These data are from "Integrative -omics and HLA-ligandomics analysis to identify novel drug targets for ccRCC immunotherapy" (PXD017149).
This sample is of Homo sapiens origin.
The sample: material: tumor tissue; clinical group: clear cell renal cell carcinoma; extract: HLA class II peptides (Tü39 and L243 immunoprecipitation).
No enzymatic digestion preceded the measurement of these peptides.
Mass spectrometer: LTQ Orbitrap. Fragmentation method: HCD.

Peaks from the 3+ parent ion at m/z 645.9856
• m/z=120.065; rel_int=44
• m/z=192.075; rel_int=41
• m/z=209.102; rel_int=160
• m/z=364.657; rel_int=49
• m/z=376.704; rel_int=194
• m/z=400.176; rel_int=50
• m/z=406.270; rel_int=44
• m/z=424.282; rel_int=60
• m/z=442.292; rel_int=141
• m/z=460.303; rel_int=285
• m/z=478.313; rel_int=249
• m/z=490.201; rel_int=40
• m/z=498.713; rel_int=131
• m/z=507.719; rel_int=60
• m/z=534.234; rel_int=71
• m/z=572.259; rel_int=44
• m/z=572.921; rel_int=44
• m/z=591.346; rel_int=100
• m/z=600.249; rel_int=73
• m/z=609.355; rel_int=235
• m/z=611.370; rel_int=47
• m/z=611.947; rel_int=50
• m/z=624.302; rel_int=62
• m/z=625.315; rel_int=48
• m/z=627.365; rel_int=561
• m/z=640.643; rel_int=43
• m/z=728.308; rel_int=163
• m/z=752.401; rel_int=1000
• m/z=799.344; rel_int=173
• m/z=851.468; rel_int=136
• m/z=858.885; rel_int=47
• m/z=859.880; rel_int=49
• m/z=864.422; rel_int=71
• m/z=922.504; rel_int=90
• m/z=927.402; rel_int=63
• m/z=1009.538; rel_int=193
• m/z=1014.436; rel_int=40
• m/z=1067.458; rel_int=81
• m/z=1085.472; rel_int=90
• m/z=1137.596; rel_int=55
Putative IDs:
1. AHNNYQAQSAVPLRHET (secure)
Molecular formula: C82H126N28O27 | Error: +0.1 ppm | Explained intensity: 59% | Bond coverage: 9 of 16 | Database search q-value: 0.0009 | Organism: Homo sapiens | Order taken from the database: A1-H2, N3-Y5, P12-E16
Fragment ions:
mz,ion
120.065,y1
209.102,b2
364.657,b6++
376.704,y6++
400.176,b7++
498.713,b9-H2O++
507.719,b9++
534.234,b10-H2O++
572.259,a5
600.249,b5
728.308,b6
752.401,y6
799.344,b7
851.468,y7
864.422,y15++
922.504,y8
927.402,b8
1009.538,y9
1014.436,b9
1067.458,b10-H2O
1085.472,b10
1137.596,y10